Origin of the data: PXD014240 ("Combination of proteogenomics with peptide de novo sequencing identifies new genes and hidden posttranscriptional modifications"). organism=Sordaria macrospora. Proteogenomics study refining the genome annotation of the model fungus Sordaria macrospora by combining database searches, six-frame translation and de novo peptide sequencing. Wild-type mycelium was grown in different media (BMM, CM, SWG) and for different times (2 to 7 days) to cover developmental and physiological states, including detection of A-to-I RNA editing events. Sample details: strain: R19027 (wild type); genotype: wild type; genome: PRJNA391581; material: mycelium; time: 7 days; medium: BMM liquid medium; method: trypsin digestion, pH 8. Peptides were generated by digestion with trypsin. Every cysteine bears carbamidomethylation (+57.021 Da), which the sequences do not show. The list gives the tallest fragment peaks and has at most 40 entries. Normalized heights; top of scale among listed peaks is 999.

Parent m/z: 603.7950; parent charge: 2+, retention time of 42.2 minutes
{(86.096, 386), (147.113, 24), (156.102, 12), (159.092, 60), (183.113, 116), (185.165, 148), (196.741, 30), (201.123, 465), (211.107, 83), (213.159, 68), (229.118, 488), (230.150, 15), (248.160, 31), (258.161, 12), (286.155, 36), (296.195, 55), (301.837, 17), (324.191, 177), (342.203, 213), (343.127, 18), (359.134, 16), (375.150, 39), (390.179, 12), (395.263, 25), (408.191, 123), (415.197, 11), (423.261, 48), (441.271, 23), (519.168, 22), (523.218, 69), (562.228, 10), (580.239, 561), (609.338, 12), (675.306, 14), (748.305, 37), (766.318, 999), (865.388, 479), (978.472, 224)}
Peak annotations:
ion	m/z
immonium L/I	86.096
y1	147.113
immonium W	159.092
int(VI-CO)	185.165
a2	201.123
b2-H2O	211.107
int(VI)	213.159
b2	229.118
y2-H2O	230.150
y2	248.160
int(VW-CO)	258.161
int(VW)	286.155
b3-H2O	324.191
b3	342.203
int(WGD)	359.134
y6-NH3++	375.150
y3-H2O	390.179
y3	408.191
b4-H2O	423.261
b4	441.271
int(WGDC)	519.168
y4	523.218
y5-H2O	562.228
y5	580.239
b5-H2O	609.338
y6-H2O	748.305
y6	766.318
y7	865.388
y8	978.472
Peptide call: EVIVWGDCTK (0.99)
PTMs: only the fixed ones | Chemical formula: C53H83N13O17S | Theoretical neutral mass: 1205.5751 Da | Precursor mass error: +0.3 ppm | Bond coverage: 8 of 9 | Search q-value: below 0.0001 | Measured neutral mass: 1205.575 Da | Order not shown by the fragments: E1-V2